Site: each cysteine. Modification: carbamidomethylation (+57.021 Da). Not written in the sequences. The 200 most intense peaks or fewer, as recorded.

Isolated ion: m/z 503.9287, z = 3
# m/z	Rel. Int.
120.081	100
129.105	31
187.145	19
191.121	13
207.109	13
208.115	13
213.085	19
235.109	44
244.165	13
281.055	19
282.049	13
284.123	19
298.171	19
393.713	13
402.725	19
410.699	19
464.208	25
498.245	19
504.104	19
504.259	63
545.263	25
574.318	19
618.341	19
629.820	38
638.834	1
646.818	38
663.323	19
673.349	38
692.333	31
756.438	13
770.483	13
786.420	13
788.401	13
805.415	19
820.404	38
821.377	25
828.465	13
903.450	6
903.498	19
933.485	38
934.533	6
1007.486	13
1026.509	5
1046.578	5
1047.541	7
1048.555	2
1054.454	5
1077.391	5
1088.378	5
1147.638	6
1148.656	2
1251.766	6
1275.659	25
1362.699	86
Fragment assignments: y7 at 820.404 | y7++ at 410.699 | y8 +L at 933.485 | y9 +I at 1046.578 | y10 +T at 1147.638 | y10++ at 574.318 | y11 +Q at 1275.659 | y12 +S at 1362.699 | b2 +FS at 235.109 | b4 +QT at 464.208 | y11-NH3++ at 629.820 | b6-NH3 at 673.349 | b7-H2O at 786.420 | a2 at 207.109 | parent-NH3+++ at 498.245 | imm(F) at 120.081
Candidates: {"FSQTILNNDAMKK": "99%"}
Formula: C65H108N18O21S; Matched intensity: 47%; Cleavages seen: 6 of 12; Residues whose order the peaks leave open: N7-K13

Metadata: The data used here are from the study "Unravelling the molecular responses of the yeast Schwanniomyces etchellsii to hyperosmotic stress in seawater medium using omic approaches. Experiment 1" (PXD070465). Sample conditions: organism: Schwanniomyces etchellsii; strain: CECT 11406; material: yeast cells. Digestion was done with trypsin. What were the spectra measured on? TripleTOF 6600+.